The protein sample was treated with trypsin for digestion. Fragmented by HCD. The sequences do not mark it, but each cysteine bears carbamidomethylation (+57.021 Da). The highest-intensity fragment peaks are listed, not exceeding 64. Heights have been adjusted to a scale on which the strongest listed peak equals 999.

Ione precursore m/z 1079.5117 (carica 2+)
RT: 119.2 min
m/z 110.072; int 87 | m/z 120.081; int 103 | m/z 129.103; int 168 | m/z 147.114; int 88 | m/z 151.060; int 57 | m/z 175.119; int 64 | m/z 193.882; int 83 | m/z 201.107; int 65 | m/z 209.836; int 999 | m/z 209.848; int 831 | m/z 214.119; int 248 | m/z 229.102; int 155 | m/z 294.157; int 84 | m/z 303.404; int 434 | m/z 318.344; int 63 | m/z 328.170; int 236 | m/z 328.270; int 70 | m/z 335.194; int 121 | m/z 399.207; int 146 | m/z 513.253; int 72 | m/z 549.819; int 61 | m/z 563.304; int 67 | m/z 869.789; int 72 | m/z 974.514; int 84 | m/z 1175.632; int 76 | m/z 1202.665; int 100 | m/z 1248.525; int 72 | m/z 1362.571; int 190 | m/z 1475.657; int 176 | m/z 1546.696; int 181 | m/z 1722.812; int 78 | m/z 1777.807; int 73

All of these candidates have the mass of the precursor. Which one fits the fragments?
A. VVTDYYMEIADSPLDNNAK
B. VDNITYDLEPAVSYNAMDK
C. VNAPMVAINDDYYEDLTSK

Answer: C
A count of matched b and y ions gives 1 for A, 1 for B and 9 for C.

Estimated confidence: 0.99
Fragment matches:
* 147.114 = y(1)
* 335.194 = y(3)
* 563.304 = y(5)
* 1248.525 = y(10)
* 1362.571 = y(11)
* 1475.657 = y(12)
* 1546.696 = y(13)
* 214.119 = b(2)
* 513.253 = b(5)
* 129.103 = y(1)-H2O
* 328.170 = internal-PMV
* 399.207 = internal-APMV